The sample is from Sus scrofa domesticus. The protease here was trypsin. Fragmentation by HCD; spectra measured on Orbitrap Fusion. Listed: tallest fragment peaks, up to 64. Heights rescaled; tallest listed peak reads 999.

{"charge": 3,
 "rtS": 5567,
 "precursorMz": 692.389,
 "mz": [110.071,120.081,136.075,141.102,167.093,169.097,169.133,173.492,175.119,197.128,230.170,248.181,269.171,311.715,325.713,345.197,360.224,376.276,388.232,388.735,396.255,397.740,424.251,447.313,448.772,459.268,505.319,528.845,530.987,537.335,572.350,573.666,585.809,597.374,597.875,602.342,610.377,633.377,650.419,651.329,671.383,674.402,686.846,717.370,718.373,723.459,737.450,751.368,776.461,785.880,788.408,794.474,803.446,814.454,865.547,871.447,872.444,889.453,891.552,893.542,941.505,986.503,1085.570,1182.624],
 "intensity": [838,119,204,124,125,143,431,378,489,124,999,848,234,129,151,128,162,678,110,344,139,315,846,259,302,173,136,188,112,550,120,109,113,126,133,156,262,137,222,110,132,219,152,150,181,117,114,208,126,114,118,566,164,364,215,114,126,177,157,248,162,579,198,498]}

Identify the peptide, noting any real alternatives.
[+229.1629]-GHLLSGVPVGDQNLAGGVR
Posterior probability: 99%
Runners-up: -

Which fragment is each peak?
175.119 y1 +R | 388.232 y4 +GGV | 459.268 y5 +A | 572.350 y6 +L | 814.454 y8 +QN | 986.503 y10 +GD | 1085.570 y11 +V | 1182.624 y12 +P | 424.251 b2 +[+229.1629]-GH | 537.335 b3 +L | 269.171 b3 2+ | 650.419 b4 +L | 325.713 b4 2+ | 737.450 b5 +S | 794.474 b6 +G | 397.740 b6 2+ | 893.542 b7 +V | 360.224 b5-H2O 2+ | 776.461 b6-H2O | 388.735 b6-H2O 2+ | 396.255 a2 | 865.547 a7 | 169.133 int(VP-CO) | 197.128 int(VP) | 110.071 imm H | 230.170 cleaved tag

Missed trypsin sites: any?
Zero.